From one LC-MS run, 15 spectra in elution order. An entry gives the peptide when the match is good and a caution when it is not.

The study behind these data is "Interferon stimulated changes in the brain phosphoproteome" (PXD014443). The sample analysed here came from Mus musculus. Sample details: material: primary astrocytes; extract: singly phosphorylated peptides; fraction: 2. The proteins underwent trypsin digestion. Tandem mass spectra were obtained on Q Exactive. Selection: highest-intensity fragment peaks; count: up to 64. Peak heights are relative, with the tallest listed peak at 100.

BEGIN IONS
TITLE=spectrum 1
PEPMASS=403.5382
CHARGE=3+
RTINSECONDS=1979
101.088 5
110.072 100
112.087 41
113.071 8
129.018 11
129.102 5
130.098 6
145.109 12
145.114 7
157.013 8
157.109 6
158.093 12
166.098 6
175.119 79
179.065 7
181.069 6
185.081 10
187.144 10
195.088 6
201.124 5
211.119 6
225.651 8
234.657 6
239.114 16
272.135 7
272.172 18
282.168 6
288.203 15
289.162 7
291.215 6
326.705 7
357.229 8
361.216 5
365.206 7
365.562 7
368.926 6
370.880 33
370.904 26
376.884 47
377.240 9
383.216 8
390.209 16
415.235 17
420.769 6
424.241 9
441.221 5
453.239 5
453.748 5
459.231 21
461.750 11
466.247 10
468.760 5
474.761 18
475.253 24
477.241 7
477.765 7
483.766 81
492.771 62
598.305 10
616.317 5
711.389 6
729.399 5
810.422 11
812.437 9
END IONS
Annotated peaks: 110.07 -> immonium H | 112.09 -> immonium R-NH3 | 145.11 -> intact tag | 157.11 -> y1-H2O | 158.09 -> y1-NH3 | 175.12 -> y1 | 272.14 -> y2-NH3 | 282.17 -> b1 | 289.16 -> y2 | 326.71 -> b4 2+ | 361.22 -> b5-H3PO4 2+ | 365.21 -> b2-H2O | 370.88 -> precursor-H3PO4 3+ | 383.22 -> b2 | 390.21 -> y3 | 415.24 -> y7-H3PO4 2+ | 459.23 -> y4-H3PO4 | 468.76 -> b7-H3PO4 2+
Suggested sequence: [iTRAQ4plex]-HTIRS[Phospho]TNR
Est. probability: 0.60
Runners-up: [iTRAQ4plex]-HT[Phospho]IRSTNR (0.35)
Same sequence; the site is what is uncertain.

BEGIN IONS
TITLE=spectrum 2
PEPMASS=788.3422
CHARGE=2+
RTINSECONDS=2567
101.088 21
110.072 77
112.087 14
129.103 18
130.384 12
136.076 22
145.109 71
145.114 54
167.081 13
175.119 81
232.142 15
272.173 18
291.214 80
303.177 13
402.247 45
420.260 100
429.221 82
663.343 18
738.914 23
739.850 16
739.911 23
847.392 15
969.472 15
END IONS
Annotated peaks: 145.11 -> intact tag | 232.14 -> b1 | 291.21 -> y1 | 303.18 -> b2 | 402.25 -> y2-H2O | 420.26 -> y2 | 429.22 -> b4-H3PO4 | 663.34 -> y4 | 847.39 -> y6-H2O
Suggested sequence: [iTRAQ4plex]-SAGS[Phospho]PSSDQDEK[iTRAQ4plex]
Est. probability: 0.80
Runners-up: [iTRAQ4plex]-SAGSPSS[Phospho]DQDEK[iTRAQ4plex] (0.15)
Same sequence; the site is what is uncertain.

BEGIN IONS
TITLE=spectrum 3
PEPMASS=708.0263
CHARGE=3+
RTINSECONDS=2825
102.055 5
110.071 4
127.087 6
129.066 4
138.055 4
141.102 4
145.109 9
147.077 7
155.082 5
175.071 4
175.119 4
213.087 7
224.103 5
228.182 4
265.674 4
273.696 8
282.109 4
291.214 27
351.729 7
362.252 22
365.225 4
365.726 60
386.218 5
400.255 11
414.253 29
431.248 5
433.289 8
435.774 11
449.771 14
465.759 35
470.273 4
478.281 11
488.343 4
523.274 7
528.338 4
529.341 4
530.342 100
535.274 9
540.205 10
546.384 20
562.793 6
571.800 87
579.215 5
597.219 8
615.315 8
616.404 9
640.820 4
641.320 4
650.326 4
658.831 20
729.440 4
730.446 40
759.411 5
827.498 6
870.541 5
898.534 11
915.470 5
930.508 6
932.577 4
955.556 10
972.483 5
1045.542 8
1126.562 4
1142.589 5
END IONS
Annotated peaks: 127.09 -> internal GP-CO | 129.07 -> internal AG | 145.11 -> intact tag | 155.08 -> internal GP | 213.09 -> internal DP | 265.67 -> y4 2+ | 291.21 -> y1 | 362.25 -> y2 | 365.73 -> b4 2+ | 414.25 -> b5 2+ | 433.29 -> y3 | 449.77 -> b6 2+ | 478.28 -> b7 2+ | 488.34 -> b2 | 530.34 -> y4 | 535.27 -> y11-H3PO4 2+ | 616.40 -> b3 | 730.45 -> b4 | 759.41 -> y7 | 827.50 -> b5 | 870.54 -> a6 | 898.53 -> b6 | 915.47 -> y9-H3PO4 | 955.56 -> b7 | 972.48 -> y10-H3PO4 | 1126.56 -> y12-H3PO4
Suggested sequence: [iTRAQ4plex]-AK[iTRAQ4plex]QNPAGPGSS[Phospho]GGDPAAK[iTRAQ4plex]
Est. probability: 0.65
Runners-up: [iTRAQ4plex]-AK[iTRAQ4plex]QNPAGPGS[Phospho]SGGDPAAK[iTRAQ4plex] (0.35)
Same sequence; the site is what is uncertain.

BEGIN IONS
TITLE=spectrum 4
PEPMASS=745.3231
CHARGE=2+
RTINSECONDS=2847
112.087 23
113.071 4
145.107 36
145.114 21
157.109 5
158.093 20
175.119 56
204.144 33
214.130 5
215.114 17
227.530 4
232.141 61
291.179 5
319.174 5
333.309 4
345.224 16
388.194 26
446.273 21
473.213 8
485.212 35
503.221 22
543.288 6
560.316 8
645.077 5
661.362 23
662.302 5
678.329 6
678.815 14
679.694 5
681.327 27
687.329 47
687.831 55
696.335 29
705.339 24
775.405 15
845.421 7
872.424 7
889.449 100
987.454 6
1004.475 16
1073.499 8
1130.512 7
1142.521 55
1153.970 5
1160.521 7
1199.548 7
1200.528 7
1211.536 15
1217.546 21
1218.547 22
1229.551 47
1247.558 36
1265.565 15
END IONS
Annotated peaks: 112.09 -> immonium R-NH3 | 157.11 -> y1-H2O | 158.09 -> y1-NH3 | 175.12 -> y1 | 204.14 -> a1 | 214.13 -> y2-H2O | 215.11 -> y2-NH3 | 232.14 -> b1 | 291.18 -> a2 | 319.17 -> b2 | 345.22 -> y3 | 388.19 -> b3-H3PO4 | 446.27 -> y4 | 503.22 -> b4-H3PO4 | 543.29 -> y5-NH3 | 560.32 -> y5 | 661.36 -> y6 | 696.34 -> precursor-H3PO4 2+ | 775.41 -> y7 | 872.42 -> y8-NH3 | 889.45 -> y8 | 987.45 -> y9-NH3 | 1004.48 -> y9 | 1073.50 -> y10-H3PO4 | 1160.52 -> b10-H3PO4 | 1217.55 -> b11-H3PO4 | 1218.55 -> b11-H3PO4 isotope
Suggested sequence: [iTRAQ4plex]-SSS[Phospho]DNNTNTLGR
Est. probability: 0.98
Molecular formula: C51[13C]3H93N19[15N]O27P | Backbone bonds with an ion: 10 of 11 | Order not fixed by the main ion series: L10-G11

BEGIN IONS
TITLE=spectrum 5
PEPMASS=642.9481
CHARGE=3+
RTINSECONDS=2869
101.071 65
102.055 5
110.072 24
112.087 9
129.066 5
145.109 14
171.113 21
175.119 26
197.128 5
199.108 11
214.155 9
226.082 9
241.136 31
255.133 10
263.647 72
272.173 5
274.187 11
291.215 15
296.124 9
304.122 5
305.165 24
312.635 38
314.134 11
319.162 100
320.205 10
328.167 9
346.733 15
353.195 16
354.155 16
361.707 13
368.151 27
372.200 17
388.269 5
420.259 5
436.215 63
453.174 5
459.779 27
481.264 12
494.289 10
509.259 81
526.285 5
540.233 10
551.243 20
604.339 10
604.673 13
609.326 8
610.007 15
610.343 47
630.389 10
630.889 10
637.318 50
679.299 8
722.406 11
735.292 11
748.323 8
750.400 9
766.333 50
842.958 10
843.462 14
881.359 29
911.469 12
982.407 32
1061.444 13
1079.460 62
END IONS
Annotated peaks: 101.07 -> immonium Q | 110.07 -> immonium H | 112.09 -> immonium R-NH3 | 145.11 -> intact tag | 171.11 -> internal PT-CO | 175.12 -> y1 | 199.11 -> internal PT | 255.13 -> b4-H3PO4 2+ | 296.12 -> internal PTD-H2O | 304.12 -> b4 2+ | 314.13 -> internal PTD | 319.16 -> b5-H3PO4 2+ | 368.15 -> b5 2+ | 372.20 -> b3-H3PO4 | 436.22 -> y4 | 509.26 -> b4-H3PO4 | 540.23 -> y10 2+ | 551.24 -> y5 | 637.32 -> b5-H3PO4 | 679.30 -> y6 | 735.29 -> b5 | 748.32 -> y7-H2O | 750.40 -> b6-H3PO4 | 766.33 -> y7 | 881.36 -> y8 | 982.41 -> y9 | 1061.44 -> y10-H2O | 1079.46 -> y10
Suggested sequence: [iTRAQ4plex]-TGS[Phospho]HQIPTDSQDSSSR
Est. probability: 0.50
Runners-up: [iTRAQ4plex]-T[Phospho]GSHQIPTDSQDSSSR (0.50)
Same sequence; the site is what is uncertain.

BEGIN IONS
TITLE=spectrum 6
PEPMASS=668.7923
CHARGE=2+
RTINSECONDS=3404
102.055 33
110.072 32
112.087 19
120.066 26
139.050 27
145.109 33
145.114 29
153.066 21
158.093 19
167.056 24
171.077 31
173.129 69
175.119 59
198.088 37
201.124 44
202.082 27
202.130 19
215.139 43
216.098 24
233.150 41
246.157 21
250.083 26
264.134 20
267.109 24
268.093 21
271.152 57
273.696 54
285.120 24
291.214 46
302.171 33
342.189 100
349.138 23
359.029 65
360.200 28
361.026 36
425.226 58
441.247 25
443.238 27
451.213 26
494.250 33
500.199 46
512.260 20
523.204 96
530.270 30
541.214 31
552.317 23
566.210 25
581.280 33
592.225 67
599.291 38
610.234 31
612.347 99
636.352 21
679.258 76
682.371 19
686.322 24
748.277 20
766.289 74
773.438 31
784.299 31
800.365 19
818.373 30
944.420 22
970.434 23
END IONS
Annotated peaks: 102.06 -> y1-H2O | 120.07 -> y1 | 145.11 -> intact tag | 202.13 -> b1 | 215.14 -> y2-H2O | 233.15 -> y2 | 271.15 -> b2-H3PO4 | 302.17 -> y3-H2O | 342.19 -> b3-H3PO4 | 443.24 -> b4-H3PO4 | 523.20 -> b4-H2O | 530.27 -> b5-H3PO4 | 541.21 -> b4 | 610.23 -> b5-H2O | 784.30 -> b7-H2O | 818.37 -> b8-H3PO4
Suggested sequence: [iTRAQ4plex]-GS[Phospho]ATSSSNTSLT
Est. probability: 0.98
Molecular formula: C46[13C]3H86N14[15N]O26P | Backbone bonds with an ion: 4 of 11 | Order not fixed by the main ion series: S2-T4, S5-S10

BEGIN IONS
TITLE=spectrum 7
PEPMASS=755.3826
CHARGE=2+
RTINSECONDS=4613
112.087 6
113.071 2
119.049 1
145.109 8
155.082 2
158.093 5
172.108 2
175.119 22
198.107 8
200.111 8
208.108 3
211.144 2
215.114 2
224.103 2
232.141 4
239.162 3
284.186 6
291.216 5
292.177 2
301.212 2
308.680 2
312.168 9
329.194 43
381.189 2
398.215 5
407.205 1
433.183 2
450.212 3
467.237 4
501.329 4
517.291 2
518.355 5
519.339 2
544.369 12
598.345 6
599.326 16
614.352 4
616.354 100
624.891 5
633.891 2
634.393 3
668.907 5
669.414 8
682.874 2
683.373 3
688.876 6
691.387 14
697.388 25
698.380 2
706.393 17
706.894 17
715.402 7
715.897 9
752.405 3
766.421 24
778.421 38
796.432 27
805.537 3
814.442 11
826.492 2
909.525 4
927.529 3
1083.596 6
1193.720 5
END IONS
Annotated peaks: 112.09 -> immonium R-NH3 | 145.11 -> intact tag | 155.08 -> internal PG | 158.09 -> y1-NH3 | 175.12 -> y1 | 211.14 -> internal PL | 215.11 -> y2-NH3 | 232.14 -> y2 | 301.21 -> b1 | 312.17 -> y3-NH3 | 329.19 -> y3 | 398.22 -> y4-H3PO4 | 501.33 -> b3 | 598.35 -> b4-H2O | 599.33 -> b4-NH3 | 616.35 -> b4 | 706.39 -> precursor-H3PO4 2+ | 706.89 -> precursor-H3PO4 2+ isotope | 796.43 -> y8-H3PO4 | 826.49 -> b6 | 909.53 -> b7-H2O | 1083.60 -> b9-H3PO4
Suggested sequence: [iTRAQ4plex]-RISDPLTSS[Phospho]PGR
Est. probability: 0.95
Molecular formula: C57[13C]3H105N19[15N]O23P | Backbone bonds with an ion: 7 of 11 | Order not fixed by the main ion series: I2-S3, P5-L6, T7-S9

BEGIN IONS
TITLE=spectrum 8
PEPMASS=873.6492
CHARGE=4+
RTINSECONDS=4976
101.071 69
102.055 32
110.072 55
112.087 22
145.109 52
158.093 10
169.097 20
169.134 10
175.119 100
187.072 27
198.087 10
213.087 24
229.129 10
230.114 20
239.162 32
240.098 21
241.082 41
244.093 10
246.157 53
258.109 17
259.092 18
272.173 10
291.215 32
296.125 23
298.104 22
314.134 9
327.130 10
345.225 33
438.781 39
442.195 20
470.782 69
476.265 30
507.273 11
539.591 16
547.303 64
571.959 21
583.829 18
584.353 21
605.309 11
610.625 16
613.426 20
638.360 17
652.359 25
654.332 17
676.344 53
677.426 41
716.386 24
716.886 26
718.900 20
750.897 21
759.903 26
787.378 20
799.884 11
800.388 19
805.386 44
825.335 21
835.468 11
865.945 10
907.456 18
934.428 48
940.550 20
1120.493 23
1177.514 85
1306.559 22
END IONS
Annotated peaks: 101.07 -> immonium Q | 102.06 -> immonium E | 110.07 -> immonium H | 112.09 -> immonium R-NH3 | 145.11 -> intact tag | 158.09 -> y1-NH3 | 175.12 -> y1 | 187.07 -> internal EG | 213.09 -> internal PD | 229.13 -> y2-NH3 | 230.11 -> internal TQ | 240.10 -> internal QE-H2O | 241.08 -> internal EE-H2O | 244.09 -> internal EGG | 246.16 -> y2 | 258.11 -> internal QE | 259.09 -> internal EE | 296.13 -> internal PDT-H2O | 314.13 -> internal PDT | 345.23 -> y3 | 442.20 -> internal PDTQ | 470.78 -> b6-H3PO4 2+ | 476.27 -> y4 | 539.59 -> b11 3+ | 547.30 -> y5 | 583.83 -> b8-H3PO4 2+ | 613.43 -> b3-CH4SO | 652.36 -> b9-H3PO4 2+ | 676.34 -> y6 | 677.43 -> b3 | 716.39 -> b10-H3PO4 2+ | 716.89 -> b10-H3PO4 2+ isotope | 759.90 -> b11-H3PO4 2+ | 787.38 -> y7-H2O | 799.88 -> b11-H2O 2+ | 800.39 -> b11-H2O 2+ isotope | 805.39 -> y7 | 865.95 -> b13-H3PO4 2+ | 934.43 -> y8 | 940.55 -> b6-H3PO4 | 1120.49 -> y10 | 1177.51 -> y11 | 1306.56 -> y12
Suggested sequence: [iTRAQ4plex]-LM[Oxidation]K[iTRAQ4plex]PPS[Phospho]PEHQSPDTQQEGGEEEEAMVAR
Est. probability: 0.99
Molecular formula: C136[13C]6H228N39[15N]2O55PS2 | Backbone bonds with an ion: 13 of 27 | Order not fixed by the main ion series: L1-K3, P4-S11, P12-Q16, G19-E20

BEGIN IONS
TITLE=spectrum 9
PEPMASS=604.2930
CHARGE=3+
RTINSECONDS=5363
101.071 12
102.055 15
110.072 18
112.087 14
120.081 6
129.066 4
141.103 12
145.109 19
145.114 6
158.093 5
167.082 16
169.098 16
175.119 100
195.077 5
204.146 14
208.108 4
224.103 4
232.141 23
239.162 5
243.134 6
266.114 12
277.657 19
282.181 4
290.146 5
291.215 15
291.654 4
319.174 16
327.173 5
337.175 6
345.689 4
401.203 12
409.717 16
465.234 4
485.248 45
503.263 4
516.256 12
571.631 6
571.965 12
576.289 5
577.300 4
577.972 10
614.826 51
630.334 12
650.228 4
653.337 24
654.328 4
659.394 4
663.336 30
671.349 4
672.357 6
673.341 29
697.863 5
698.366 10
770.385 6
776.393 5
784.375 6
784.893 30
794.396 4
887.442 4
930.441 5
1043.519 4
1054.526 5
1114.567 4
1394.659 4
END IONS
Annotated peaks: 101.07 -> immonium Q | 102.06 -> immonium E | 112.09 -> immonium R-NH3 | 120.08 -> immonium F | 141.10 -> internal PA-CO | 145.11 -> intact tag | 158.09 -> y1-NH3 | 169.10 -> internal PA | 175.12 -> y1 | 204.15 -> a1 | 232.14 -> b1 | 243.13 -> internal LE | 282.18 -> internal PAL | 290.15 -> y2 | 319.17 -> b2 | 337.18 -> y5-NH3 2+ | 345.69 -> y5 2+ | 401.20 -> y6-NH3 2+ | 409.72 -> y6 2+ | 465.23 -> y7-H2O 2+ | 485.25 -> b4-H3PO4 | 516.26 -> internal PFRD | 571.63 -> precursor-H3PO4 3+ | 571.97 -> precursor-H3PO4 3+ isotope | 576.29 -> y4-NH3 | 614.83 -> y10 2+ | 653.34 -> b6-H3PO4 | 672.36 -> y5-H2O | 673.34 -> y5-NH3 | 697.86 -> y12-H3PO4 2+ | 930.44 -> y7-NH3 | 1043.52 -> y8-NH3 | 1114.57 -> y9-NH3
Suggested sequence: [iTRAQ4plex]-SSPS[Phospho]PALEQPFRDR
Est. probability: 0.99
Molecular formula: C72[13C]3H120N22[15N]O27P | Backbone bonds with an ion: 7 of 13 | Order not fixed by the main ion series: P3-S4, P5-E8, P10-R12

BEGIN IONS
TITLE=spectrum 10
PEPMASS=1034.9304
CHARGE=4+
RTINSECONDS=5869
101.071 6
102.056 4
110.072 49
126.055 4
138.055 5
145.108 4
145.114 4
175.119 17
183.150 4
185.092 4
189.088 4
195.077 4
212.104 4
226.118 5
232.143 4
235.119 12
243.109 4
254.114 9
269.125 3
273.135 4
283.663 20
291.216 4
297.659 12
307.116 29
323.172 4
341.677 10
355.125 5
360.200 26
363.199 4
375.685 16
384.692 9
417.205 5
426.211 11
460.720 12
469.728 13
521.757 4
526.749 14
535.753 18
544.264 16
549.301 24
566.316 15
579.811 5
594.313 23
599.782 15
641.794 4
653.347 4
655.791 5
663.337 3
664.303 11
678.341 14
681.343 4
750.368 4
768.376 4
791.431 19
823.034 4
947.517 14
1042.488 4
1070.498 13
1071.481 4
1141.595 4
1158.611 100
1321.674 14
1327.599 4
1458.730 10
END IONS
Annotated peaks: 101.07 -> immonium Q | 102.06 -> immonium E | 110.07 -> immonium H | 145.11 -> intact tag | 175.12 -> y1 | 189.09 -> internal ST | 212.10 -> internal PN | 226.12 -> internal QP | 232.14 -> b1 | 235.12 -> internal PH | 243.11 -> internal NQ | 269.13 -> internal PNG | 297.66 -> b4 2+ | 360.20 -> b2 | 363.20 -> y3 | 375.69 -> b6-H2O 2+ | 384.69 -> b6 2+ | 426.21 -> b7-H2O 2+ | 469.73 -> b8-H2O 2+ | 526.75 -> b9-H2O 2+ | 535.75 -> b9 2+ | 549.30 -> y5 | 566.32 -> a4 | 579.81 -> y11 2+ | 594.31 -> b4 | 599.78 -> b10 2+ | 653.35 -> a5 | 655.79 -> b11-NH3 2+ | 663.34 -> b5-H2O | 664.30 -> b11 2+ | 678.34 -> y6 | 681.34 -> b5 | 750.37 -> b6-H2O | 768.38 -> b6 | 791.43 -> y7 | 947.52 -> y9 | 1070.50 -> b9 | 1141.60 -> y11-NH3 | 1158.61 -> y11 | 1321.67 -> y12 | 1327.60 -> b11 | 1458.73 -> y13
Suggested sequence: [iTRAQ4plex]-SQPHSSTSNQETSDS[Phospho]EM[Oxidation]EM[Oxidation]EAEHYPNGVLESVSTR
Est. probability: 0.40
Runners-up: [iTRAQ4plex]-SQPHSSTSNQETS[Phospho]DSEM[Oxidation]EM[Oxidation]EAEHYPNGVLESVSTR (0.40); [iTRAQ4plex]-SQPHSSTSNQET[Phospho]SDSEM[Oxidation]EM[Oxidation]EAEHYPNGVLESVSTR (0.15)
Same sequence; the site is what is uncertain.

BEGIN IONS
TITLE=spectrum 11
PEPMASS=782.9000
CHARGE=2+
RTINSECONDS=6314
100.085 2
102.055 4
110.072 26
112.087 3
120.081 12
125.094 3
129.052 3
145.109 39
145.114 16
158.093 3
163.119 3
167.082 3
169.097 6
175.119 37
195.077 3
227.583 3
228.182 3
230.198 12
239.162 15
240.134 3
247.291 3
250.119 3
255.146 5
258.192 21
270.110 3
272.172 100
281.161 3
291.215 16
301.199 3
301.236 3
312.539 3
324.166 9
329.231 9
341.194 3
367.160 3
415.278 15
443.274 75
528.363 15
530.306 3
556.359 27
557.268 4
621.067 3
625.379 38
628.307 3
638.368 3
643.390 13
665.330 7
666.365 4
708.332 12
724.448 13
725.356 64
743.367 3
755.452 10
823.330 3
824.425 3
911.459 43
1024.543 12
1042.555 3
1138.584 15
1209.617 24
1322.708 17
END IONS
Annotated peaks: 102.06 -> immonium E | 112.09 -> immonium R-NH3 | 145.11 -> intact tag | 158.09 -> y1-NH3 | 169.10 -> internal PA | 175.12 -> y1 | 230.20 -> a1 | 255.15 -> y2-NH3 | 258.19 -> b1 | 272.17 -> y2 | 301.24 -> a2 | 329.23 -> b2 | 341.19 -> y3-H3PO4 | 415.28 -> a3 | 443.27 -> b3 | 528.36 -> a4 | 556.36 -> b4 | 557.27 -> y5-H3PO4 | 625.38 -> b5-H2O | 628.31 -> y6-H3PO4 | 643.39 -> b5 | 724.45 -> b6-H2O | 725.36 -> y7-H3PO4 | 823.33 -> y7 | 824.43 -> y8-H3PO4 | 911.46 -> y9-H3PO4 | 1024.54 -> y10-H3PO4 | 1138.58 -> y11-H3PO4 | 1209.62 -> y12-H3PO4
Suggested sequence: [iTRAQ4plex]-LANISVPASES[Phospho]PR
Est. probability: 0.95
Molecular formula: C61[13C]3H110N18[15N]O24P | Backbone bonds with an ion: 8 of 12 | Order not fixed by the main ion series: P7-S11

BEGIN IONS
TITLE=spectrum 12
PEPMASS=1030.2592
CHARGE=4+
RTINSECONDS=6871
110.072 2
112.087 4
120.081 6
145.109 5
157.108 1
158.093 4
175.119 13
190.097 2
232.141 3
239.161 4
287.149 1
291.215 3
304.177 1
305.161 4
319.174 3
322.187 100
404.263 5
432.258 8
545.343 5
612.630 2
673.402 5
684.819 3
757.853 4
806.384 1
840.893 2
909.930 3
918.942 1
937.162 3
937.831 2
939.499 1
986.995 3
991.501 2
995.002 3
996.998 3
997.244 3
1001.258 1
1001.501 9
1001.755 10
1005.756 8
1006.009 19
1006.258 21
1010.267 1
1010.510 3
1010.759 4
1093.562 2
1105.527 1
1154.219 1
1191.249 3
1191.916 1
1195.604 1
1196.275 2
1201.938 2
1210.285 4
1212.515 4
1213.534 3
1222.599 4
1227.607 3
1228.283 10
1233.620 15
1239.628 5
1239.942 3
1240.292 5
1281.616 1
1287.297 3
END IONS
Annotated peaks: 110.07 -> immonium H | 112.09 -> immonium R-NH3 | 120.08 -> immonium F | 145.11 -> intact tag | 157.11 -> y1-H2O | 158.09 -> y1-NH3 | 175.12 -> y1 | 232.14 -> b1 | 304.18 -> y2-H2O | 305.16 -> y2-NH3 | 319.17 -> b2 | 322.19 -> y2 | 404.26 -> a3 | 432.26 -> b3 | 545.34 -> b4 | 673.40 -> b5 | 684.82 -> y13 2+ | 840.89 -> y16-NH3 2+ | 918.94 -> y17-NH3 2+ | 939.50 -> b7 | 1005.76 -> precursor-H3PO4 4+ | 1006.01 -> precursor-H3PO4 4+ isotope | 1006.26 -> precursor-H3PO4 4+ 2nd isotope
Suggested sequence: [iTRAQ4plex]-SSILQHERPVS[Phospho]IYQSSIDRSLERPSSSASMAGDFR
Est. probability: 0.20
Runners-up: [iTRAQ4plex]-SSILQHERPVSIYQSSIDRS[Phospho]LERPSSSASMAGDFR (0.20); [iTRAQ4plex]-SSILQHERPVSIYQSS[Phospho]IDRSLERPSSSASMAGDFR (0.15); [iTRAQ4plex]-SSILQHERPVSIYQS[Phospho]SIDRSLERPSSSASMAGDFR (0.15)
Same sequence; the site is what is uncertain.

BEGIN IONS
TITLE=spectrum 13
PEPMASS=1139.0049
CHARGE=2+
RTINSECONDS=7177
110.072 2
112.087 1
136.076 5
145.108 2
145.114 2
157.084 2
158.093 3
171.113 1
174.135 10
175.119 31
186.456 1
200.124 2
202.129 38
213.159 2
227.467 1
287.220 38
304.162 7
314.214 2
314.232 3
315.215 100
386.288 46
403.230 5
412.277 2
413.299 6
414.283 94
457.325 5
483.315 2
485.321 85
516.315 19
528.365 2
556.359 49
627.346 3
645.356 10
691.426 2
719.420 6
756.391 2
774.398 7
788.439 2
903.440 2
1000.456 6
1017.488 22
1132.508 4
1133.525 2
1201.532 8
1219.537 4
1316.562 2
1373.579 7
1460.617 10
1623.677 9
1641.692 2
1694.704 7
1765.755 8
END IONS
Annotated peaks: 112.09 -> immonium R-NH3 | 136.08 -> immonium Y | 145.11 -> intact tag | 158.09 -> y1-NH3 | 171.11 -> internal VA | 174.14 -> a1 | 175.12 -> y1 | 202.13 -> b1 | 213.16 -> internal LV | 287.22 -> a2 | 304.16 -> y2 | 315.22 -> b2 | 386.29 -> a3 | 403.23 -> y3 | 414.28 -> b3 | 457.33 -> a4 | 485.32 -> b4 | 516.32 -> y4 | 528.37 -> a5 | 556.36 -> b5 | 627.35 -> y5-H2O | 645.36 -> y5 | 691.43 -> a6 | 719.42 -> b6 | 756.39 -> y6-H2O | 774.40 -> y6 | 788.44 -> b7-H2O | 903.44 -> y7 | 1000.46 -> y8-NH3 | 1017.49 -> y8 | 1132.51 -> y9 | 1201.53 -> y10-H3PO4 | 1316.56 -> y11-H3PO4 | 1373.58 -> y12-H3PO4 | 1460.62 -> y13-H3PO4 | 1623.68 -> y14-H3PO4 | 1694.70 -> y15-H3PO4 | 1765.76 -> y16-H3PO4
Suggested sequence: [iTRAQ4plex]-GLVAAYSGDS[Phospho]DNEEELVER
Est. probability: 0.65
Runners-up: [iTRAQ4plex]-GLVAAYS[Phospho]GDSDNEEELVER (0.35)
Same sequence; the site is what is uncertain.

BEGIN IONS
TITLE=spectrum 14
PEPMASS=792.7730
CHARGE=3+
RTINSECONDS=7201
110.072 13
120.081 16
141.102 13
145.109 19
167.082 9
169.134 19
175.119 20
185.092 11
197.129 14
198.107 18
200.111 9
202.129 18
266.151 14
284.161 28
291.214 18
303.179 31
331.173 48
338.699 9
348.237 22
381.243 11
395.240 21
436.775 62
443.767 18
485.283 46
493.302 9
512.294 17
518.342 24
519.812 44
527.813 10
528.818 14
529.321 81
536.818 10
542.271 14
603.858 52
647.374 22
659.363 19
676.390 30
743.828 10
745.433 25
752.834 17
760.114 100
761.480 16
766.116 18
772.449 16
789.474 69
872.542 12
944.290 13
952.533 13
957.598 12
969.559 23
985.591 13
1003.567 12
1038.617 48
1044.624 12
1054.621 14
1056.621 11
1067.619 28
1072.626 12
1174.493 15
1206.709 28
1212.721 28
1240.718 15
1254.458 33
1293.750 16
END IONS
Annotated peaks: 120.08 -> immonium F | 145.11 -> intact tag | 167.08 -> internal SP-H2O | 169.13 -> internal PV-CO | 185.09 -> internal SP | 197.13 -> internal PV | 266.15 -> internal PAP | 284.16 -> internal PVS | 291.21 -> y1 | 338.70 -> b4 2+ | 348.24 -> y2 | 395.24 -> b5 2+ | 436.78 -> y7 2+ | 443.77 -> b6 2+ | 493.30 -> b7 2+ | 512.29 -> b3-NH3 | 518.34 -> y4 | 519.81 -> y9-H3PO4 2+ | 527.81 -> b8-H2O 2+ | 529.32 -> b3 | 536.82 -> b8 2+ | 603.86 -> y11-H3PO4 2+ | 647.37 -> y12-H3PO4 2+ | 659.36 -> b4-NH3 | 676.39 -> b4 | 745.43 -> y14-H3PO4 2+ | 760.11 -> precursor-H3PO4 3+ | 761.48 -> a5 | 772.45 -> b5-NH3 | 789.47 -> b5 | 872.54 -> y7 | 957.60 -> a7 | 985.59 -> b7 | 1038.62 -> y9-H3PO4 | 1054.62 -> b8-H2O | 1072.63 -> b8 | 1206.71 -> y11-H3PO4 | 1212.72 -> a10 | 1240.72 -> b10 | 1293.75 -> y12-H3PO4
Suggested sequence: [iTRAQ4plex]-RIDFIPVSPAPS[Phospho]PTRGIGK[iTRAQ4plex]
Est. probability: 0.99
Molecular formula: C99[13C]6H175N28[15N]2O30P | Backbone bonds with an ion: 11 of 18 | Order not fixed by the main ion series: R1-D3, P9-A10, P11-S12, P13-R15, G16-I17

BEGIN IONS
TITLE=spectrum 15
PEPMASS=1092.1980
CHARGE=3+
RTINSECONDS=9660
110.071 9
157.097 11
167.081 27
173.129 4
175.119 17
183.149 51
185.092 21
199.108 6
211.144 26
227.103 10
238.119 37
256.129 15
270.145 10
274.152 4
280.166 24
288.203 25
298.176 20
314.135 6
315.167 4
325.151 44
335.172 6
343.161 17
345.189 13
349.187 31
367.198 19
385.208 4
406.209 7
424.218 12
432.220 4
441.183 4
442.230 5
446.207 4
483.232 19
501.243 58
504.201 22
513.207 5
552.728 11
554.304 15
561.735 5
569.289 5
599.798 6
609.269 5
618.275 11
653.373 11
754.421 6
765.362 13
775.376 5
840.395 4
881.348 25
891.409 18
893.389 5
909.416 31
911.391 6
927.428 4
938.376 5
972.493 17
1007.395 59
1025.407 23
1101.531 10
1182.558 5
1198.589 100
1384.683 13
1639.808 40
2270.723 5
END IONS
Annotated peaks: 110.07 -> immonium H | 157.10 -> internal SP-CO | 167.08 -> internal SP-H2O | 175.12 -> y1 | 183.15 -> internal PL-CO | 185.09 -> internal SP | 199.11 -> internal PE-CO | 211.14 -> internal PL | 227.10 -> internal PE | 238.12 -> internal PSA-H2O | 256.13 -> internal PSA | 274.15 -> b1 | 280.17 -> internal SPL-H2O | 288.20 -> y2 | 298.18 -> internal SPL | 314.14 -> internal PES | 343.16 -> internal PSAS | 345.19 -> b2 | 385.21 -> internal SPLS | 432.22 -> b3 | 442.23 -> internal PSASV | 501.24 -> b4-H3PO4 | 554.30 -> y4 | 599.80 -> y10 2+ | 653.37 -> y5 | 754.42 -> y6 | 840.40 -> b8-H3PO4 | 881.35 -> b7 | 927.43 -> b9-H3PO4 | 938.38 -> b8 | 972.49 -> y8 | 1007.40 -> b9-H2O | 1025.41 -> b9 | 1101.53 -> y9 | 1198.59 -> y10 | 1384.68 -> y12 | 1639.81 -> y15
Suggested sequence: [iTRAQ4plex]-EASS[Phospho]PGQGSPLSSLLPSASVPESMTVHELR
Est. probability: 0.95
Molecular formula: C133[13C]3H225N37[15N]O51PS | Backbone bonds with an ion: 16 of 29 | Order not fixed by the main ion series: S4-Q7, P10-L15, P16-A18, S19-V20, S23-M24, H27-E28